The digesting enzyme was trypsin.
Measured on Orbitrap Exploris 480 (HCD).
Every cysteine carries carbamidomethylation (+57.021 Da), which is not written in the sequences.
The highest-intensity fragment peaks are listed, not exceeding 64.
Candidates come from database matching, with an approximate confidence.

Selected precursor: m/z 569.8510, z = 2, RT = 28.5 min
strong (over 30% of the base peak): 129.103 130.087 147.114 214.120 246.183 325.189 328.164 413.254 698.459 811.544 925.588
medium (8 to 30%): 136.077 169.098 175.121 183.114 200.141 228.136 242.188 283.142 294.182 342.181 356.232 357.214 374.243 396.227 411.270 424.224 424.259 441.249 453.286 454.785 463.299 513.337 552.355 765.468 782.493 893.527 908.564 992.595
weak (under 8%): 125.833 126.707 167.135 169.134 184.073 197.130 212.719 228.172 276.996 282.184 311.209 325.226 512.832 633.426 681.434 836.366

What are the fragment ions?
147.114 is y1 +K, 246.183 is y2 +V, 374.243 is y3 +Q, 698.459 is y6 +KPV, 811.544 is y7 +I, 925.588 is y8 +N, 463.299 is y8++, 512.832 is y9++ +V, 214.120 is b3 +GGV, 328.164 is b4 +N, 441.249 is b5 +I, 765.468 is b8 +KPV, 893.527 is b9 +Q, 992.595 is b10 +V, 129.103 is y1-H2O, 130.087 is y1-NH3, 228.172 is y2-H2O, 356.232 is y3-H2O, 357.214 is y3-NH3, 681.434 is y6-NH3, 908.564 is y8-NH3, 454.785 is y8-NH3++, 424.224 is b5-NH3, 325.189 is b7-NH3++, 413.254 is a5, 169.134 is int PV-CO, 197.130 is int PV, 200.141 is int NI-CO, 228.136 is int NI, 242.188 is int IK, 325.226 is int KPV, 424.259 is int PVQV, 453.286 is int NIKP

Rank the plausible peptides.
GGVNIKPVQVK
Confidence: secure, 99%
Also possible: none

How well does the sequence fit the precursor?
Since the calculated m/z is 569.8508, the error works out to +0.4 ppm.

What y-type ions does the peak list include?
y1, y2, y3, y6, y7, y8 and y9.

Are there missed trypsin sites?
No.

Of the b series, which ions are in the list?
b3, b4, b5, b8, b9 and b10.